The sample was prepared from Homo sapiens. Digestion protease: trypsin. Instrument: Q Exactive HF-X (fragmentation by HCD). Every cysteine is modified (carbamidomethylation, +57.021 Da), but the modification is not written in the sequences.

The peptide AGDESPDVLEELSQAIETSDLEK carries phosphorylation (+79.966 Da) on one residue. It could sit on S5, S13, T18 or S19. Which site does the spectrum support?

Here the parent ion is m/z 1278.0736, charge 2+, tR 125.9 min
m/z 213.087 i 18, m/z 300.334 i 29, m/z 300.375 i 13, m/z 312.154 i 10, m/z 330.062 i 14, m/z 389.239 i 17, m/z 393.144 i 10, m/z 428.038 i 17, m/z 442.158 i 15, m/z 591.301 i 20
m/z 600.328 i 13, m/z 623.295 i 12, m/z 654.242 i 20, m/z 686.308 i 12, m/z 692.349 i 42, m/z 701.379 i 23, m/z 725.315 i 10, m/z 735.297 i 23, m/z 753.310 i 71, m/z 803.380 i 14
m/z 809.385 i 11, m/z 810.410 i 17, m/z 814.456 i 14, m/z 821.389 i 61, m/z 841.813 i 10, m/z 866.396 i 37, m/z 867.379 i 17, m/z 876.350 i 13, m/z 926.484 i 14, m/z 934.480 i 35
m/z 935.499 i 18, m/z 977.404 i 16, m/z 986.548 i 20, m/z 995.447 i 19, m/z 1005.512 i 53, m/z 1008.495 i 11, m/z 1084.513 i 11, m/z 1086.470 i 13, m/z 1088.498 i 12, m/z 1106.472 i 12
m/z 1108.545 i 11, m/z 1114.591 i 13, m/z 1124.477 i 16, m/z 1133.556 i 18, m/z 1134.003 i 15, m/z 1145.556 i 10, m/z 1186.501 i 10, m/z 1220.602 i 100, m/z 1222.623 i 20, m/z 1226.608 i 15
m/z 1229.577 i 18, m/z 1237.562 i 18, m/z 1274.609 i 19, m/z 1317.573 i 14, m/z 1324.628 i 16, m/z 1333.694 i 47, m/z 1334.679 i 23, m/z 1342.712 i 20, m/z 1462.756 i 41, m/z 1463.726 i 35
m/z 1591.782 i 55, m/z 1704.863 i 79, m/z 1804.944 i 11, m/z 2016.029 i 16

The site is S5, that is, AGDES(+79.97)PDVLEELSQAIETSDLEK. Judged by y_11 at 1220.602, y_14 at 1591.782 and y_15 at 1704.863, the fit is to S5 and not to S13. With the modification on S5 there is a fit to y_7 at 821.389, y_11 at 1220.602 and y_15 at 1704.863; with it on T18 there is not. Judged by y_7 at 821.389, y_11 at 1220.602 and y_15 at 1704.863, the fit is to S5 and not to S19.

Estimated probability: 0.99
Peak annotations:
* 389.24 = y_3
* 591.30 = y_5
* 692.35 = y_6
* 821.39 = y_7
* 934.48 = y_8
* 1005.51 = y_9
* 1133.56 = y_10
* 1220.60 = y_11
* 1333.69 = y_12
* 1462.76 = y_13
* 1591.78 = y_14
* 1704.86 = y_15
* 2016.03 = y_18
* 1008.50 = y_18(2+)
* 803.38 = y_7-H2O
* 442.16 = b_5-H3PO4
* 654.24 = b_7-H3PO4
* 753.31 = b_8-H3PO4
* 866.40 = b_9-H3PO4
* 995.45 = b_10-H3PO4
* 1124.48 = b_11-H3PO4
* 1237.56 = b_12-H3PO4
* 213.09 = internal PD
* 312.15 = internal PDV